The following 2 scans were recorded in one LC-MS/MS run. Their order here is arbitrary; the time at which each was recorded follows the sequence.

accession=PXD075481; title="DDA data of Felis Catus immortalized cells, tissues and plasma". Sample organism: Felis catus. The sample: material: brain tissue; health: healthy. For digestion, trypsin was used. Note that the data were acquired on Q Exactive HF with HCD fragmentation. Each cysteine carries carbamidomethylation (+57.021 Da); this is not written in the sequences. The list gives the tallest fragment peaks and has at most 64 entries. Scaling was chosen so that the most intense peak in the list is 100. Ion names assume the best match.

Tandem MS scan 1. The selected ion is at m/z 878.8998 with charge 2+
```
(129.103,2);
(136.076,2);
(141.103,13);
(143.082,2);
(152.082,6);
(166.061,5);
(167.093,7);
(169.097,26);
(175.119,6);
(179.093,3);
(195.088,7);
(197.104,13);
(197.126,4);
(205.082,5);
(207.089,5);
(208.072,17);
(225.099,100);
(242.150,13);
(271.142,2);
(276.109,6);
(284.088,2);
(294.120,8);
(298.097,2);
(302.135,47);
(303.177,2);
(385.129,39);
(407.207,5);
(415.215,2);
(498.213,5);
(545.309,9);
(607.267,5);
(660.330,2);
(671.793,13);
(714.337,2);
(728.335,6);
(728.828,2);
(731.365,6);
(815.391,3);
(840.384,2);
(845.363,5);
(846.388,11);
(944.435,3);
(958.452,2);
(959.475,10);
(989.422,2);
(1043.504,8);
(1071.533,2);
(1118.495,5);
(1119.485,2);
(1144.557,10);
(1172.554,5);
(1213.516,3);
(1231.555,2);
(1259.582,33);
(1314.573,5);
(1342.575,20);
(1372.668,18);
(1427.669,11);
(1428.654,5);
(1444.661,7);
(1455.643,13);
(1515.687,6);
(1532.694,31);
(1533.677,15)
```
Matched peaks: 205.082 = y2 +AD; 302.135 = y3 +P; 415.215 = y4 +L; 815.391 = y7 +RDE; 944.435 = y8 +E; 1043.504 = y9 +V; 1172.554 = y10 +E; 1259.582 = y11 +S; 1372.668 = y12 +I; 1532.694 = y13 +C; 225.099 = b2 +SH; 385.129 = b3 +C; 498.213 = b4 +I; 1213.516 = b10; 607.267 = b10²⁺; 1342.575 = b11 +E; 671.793 = b11²⁺; 1455.643 = b12 +L; 728.335 = b12²⁺; 1515.687 = y13-NH3; 207.089 = b2-H2O; 197.104 = a2; 1314.573 = a11; 1427.669 = a12; 141.103 = internal PA-CO; 169.097 = internal PA; 298.097 = internal HC
Assignment: SHCISEVERDELPAD (99%)
Elution time: 39.8 minutes

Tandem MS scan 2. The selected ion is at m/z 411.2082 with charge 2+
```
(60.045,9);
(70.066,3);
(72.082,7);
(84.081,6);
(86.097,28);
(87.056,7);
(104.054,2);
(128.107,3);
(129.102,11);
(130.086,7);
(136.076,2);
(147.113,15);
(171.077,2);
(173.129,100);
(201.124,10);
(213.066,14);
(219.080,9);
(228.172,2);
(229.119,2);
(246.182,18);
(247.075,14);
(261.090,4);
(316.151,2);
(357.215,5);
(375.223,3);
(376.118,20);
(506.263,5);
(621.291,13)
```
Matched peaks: 147.113 = y1 +K; 246.182 = y2 +V; 375.223 = y3 +E; 506.263 = y4 +M; 621.291 = y5 +D; 201.124 = b2 +SL; 316.151 = b3 +D; 129.102 = y1-H2O; 130.086 = y1-NH3; 228.172 = y2-H2O; 357.215 = y3-H2O; 60.045 = a1; 173.129 = a2; 219.080 = internal DM-CO; 229.119 = internal LD; 247.075 = internal DM; 261.090 = internal ME; 376.118 = internal DME; 72.082 = imm V; 84.081 = imm K-NH3; 86.097 = imm L/I; 104.054 = imm M
Assignment: SLDMEVK (99%)
Elution time: 24.7 minutes